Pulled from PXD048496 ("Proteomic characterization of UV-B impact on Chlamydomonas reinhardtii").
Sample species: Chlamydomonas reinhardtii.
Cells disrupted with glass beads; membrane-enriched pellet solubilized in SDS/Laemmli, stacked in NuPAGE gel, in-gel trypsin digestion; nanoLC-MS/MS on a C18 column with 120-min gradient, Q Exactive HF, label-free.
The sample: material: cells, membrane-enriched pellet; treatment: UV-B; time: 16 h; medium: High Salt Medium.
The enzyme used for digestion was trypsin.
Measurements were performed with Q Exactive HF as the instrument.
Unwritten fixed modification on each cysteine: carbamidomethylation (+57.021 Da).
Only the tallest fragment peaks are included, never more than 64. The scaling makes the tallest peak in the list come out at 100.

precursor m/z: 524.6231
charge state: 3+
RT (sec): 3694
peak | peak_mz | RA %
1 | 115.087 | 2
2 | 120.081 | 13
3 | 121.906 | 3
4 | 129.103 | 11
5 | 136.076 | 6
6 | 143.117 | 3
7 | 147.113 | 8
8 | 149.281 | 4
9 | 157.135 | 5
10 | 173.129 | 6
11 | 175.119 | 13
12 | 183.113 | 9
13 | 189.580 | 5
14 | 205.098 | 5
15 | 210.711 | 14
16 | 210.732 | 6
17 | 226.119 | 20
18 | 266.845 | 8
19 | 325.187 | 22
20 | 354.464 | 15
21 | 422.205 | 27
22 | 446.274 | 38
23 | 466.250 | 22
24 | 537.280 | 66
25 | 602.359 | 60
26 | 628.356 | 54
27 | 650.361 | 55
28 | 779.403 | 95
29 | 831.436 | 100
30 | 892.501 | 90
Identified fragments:
120.081	Imm-F
175.119	y1
205.098	b2
325.187	int(VPQ)
446.274	y4
602.359	y6
831.436	y8
Leading candidate: FGVPQVINDGVSIAR
P(correct): 90%
Runners-up: none close
Formula: C70H114N20O21
Calculated mass: 1570.8467 Da
Precursor error: +0.5 ppm
Intensity explained: 32%
Bond coverage: 5 of 14
Organism: Chlamydomonas reinhardtii
Measured neutral mass: 1570.847 Da